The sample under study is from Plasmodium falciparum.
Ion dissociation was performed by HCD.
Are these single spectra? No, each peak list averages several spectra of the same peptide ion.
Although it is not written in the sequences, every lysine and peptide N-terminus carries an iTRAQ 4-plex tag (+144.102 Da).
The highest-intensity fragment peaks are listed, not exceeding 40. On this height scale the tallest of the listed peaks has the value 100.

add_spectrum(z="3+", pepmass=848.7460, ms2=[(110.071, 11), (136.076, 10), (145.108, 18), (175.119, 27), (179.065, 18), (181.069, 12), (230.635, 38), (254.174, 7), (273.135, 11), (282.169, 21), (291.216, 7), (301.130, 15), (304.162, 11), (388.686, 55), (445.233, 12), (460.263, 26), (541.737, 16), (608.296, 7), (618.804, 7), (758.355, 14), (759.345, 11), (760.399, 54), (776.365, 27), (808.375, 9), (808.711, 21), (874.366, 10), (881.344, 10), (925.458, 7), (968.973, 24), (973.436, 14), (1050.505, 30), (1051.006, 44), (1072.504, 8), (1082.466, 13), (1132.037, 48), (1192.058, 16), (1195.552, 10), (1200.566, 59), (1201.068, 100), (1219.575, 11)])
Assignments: 175.119 y1, 304.162 y2, 460.263 y3, 230.635 y3^2, 776.365 y6, 388.686 y6^2, 618.804 y10^2, 760.399 y13^2, 925.458 y16^2, 968.973 y17^2, 1050.505 y18^2, 1132.037 y19^2, 282.169 b1, 445.233 b2, 608.296 b3, 1082.466 b8, 541.737 b8^2, 1195.552 b9, 758.355 y6-H2O, 759.345 y6-NH3, 874.366 y7-NH3, 973.436 y8-NH3, 1072.504 y9-NH3, 1219.575 y10-NH3, 254.174 a1, 110.071 H immonium, 136.076 Y immonium, 145.108 cleaved tag, 1051.006 y18^2 iso1
Matches:
1. HYYSNTDGLIFVVDSNDRER - 0.99
Calculated monoisotopic mass: 2543.2163 Da
Intensity explained: 68%
Backbone bonds with an ion: 12 of 19